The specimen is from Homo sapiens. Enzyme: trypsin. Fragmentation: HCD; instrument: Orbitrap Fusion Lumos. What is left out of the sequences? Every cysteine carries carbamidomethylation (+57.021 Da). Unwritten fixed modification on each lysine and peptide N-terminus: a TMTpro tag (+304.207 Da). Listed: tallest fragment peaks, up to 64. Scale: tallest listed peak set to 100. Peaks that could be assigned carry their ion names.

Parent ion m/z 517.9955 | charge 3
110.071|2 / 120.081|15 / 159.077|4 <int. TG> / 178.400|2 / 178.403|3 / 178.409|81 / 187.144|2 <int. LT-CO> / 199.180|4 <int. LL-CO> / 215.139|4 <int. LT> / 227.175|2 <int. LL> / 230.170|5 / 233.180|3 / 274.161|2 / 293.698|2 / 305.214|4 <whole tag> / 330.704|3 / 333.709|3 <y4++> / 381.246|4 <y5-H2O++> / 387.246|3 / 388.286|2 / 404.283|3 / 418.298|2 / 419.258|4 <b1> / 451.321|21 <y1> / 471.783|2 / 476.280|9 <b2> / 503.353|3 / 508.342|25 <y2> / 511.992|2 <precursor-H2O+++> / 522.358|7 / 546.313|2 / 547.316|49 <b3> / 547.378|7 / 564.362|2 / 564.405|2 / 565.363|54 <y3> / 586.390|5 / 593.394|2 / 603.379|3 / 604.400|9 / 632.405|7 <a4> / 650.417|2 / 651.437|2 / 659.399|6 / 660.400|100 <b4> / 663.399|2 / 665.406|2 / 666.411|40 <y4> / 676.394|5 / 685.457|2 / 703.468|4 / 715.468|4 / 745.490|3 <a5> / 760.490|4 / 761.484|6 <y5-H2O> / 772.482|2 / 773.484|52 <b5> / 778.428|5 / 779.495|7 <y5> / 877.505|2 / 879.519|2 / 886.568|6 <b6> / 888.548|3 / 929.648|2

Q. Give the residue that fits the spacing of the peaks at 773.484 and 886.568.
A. Measured gap 113.084 versus residue mass 113.084: a match to leucine or isoleucine (L/I).

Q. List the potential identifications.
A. NGALLLTGGK
Chance of being right: 0.99
Competing matches: none in contention

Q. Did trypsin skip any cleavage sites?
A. No.

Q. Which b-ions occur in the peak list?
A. b1, b2, b3, b4, b5 and b6.